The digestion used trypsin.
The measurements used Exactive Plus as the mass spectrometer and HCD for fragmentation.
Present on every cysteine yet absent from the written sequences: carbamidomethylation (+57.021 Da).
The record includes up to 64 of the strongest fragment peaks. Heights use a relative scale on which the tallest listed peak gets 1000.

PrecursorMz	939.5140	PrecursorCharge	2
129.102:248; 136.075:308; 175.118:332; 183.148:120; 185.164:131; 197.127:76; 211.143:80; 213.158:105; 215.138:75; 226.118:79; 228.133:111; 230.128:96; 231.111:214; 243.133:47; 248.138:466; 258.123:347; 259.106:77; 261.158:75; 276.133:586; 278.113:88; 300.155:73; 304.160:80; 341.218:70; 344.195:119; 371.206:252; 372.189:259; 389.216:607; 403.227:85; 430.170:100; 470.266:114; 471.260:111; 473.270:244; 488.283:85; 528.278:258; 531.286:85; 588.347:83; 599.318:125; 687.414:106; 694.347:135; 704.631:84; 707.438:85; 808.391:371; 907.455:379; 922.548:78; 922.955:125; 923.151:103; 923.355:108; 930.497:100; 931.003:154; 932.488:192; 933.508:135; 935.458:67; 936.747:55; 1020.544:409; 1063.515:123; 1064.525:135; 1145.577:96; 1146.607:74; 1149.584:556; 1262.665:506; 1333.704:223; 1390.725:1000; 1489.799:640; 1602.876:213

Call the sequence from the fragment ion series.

A precursor at m/z 939.5140 with charge 2+ means a neutral mass of 1877.013 Da.

y-ion ladder, read starting at the C-terminus, from H2O plus a proton (19.018):
y1 175.118: +156.100 = R
y2 304.160: +129.042 = E
y3 403.227: +99.067 = V
y4 531.286: +128.059 = Q
y5 694.347: +163.061 = Y
y6 808.391: +114.044 = N
y7 907.455: +99.064 = V
y8 1020.544: +113.089 = L/I
y9 1149.584: +129.040 = E
y10 1262.665: +113.081 = L/I
y11 1333.704: +71.039 = A
y12 1390.725: +57.021 = G
y13 1489.799: +99.074 = V
y14 1602.876: +113.077 = L/I
Step from the final y ion to the whole peptide (MH+): 275.14 = perhaps F + K, or F + Q, or K + M(+15.99) (order unknown)

b ladder, read from the N-terminal end, beginning with a proton (1.007):
b2 276.133: +275.126 = perhaps F + Q, or K + M(+15.99) (order unknown)
b3 389.216: +113.083 = L/I
b4 488.283: +99.067 = V

These singly charged ions give only part of the sequence: [gap 275.126]LVGALELVNYQVER. Any L could be I.

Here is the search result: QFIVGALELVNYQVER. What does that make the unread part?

The gap of 275.126 is QF, calculated 275.127.
Whole peptide: calculated 1877.005 Da, measured 1877.013.

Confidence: 99%
Matched peaks:
  175.118 y1
  304.160 y2
  403.227 y3
  531.286 y4
  694.347 y5
  808.391 y6
  907.455 y7
  1020.544 y8
  1149.584 y9
  1262.665 y10
  1333.704 y11
  1390.725 y12
  1489.799 y13
  1602.876 y14
  276.133 b2
  389.216 b3
  488.283 b4
  258.123 b2-H2O
  259.106 b2-NH3
  371.206 b3-H2O
  372.189 b3-NH3
  471.260 b4-NH3
  528.278 b5-NH3
  599.318 b6-NH3
  248.138 a2
  930.497 p-H2O^2
  185.164 IV-CO internal
  213.158 IV internal
  215.138 LE-CO internal
  228.133 QV internal
  243.133 LE internal
  261.158 FI internal
  278.113 NY internal
  341.218 IVGA internal
  136.075 immonium Y
  931.003 p-H2O^2+i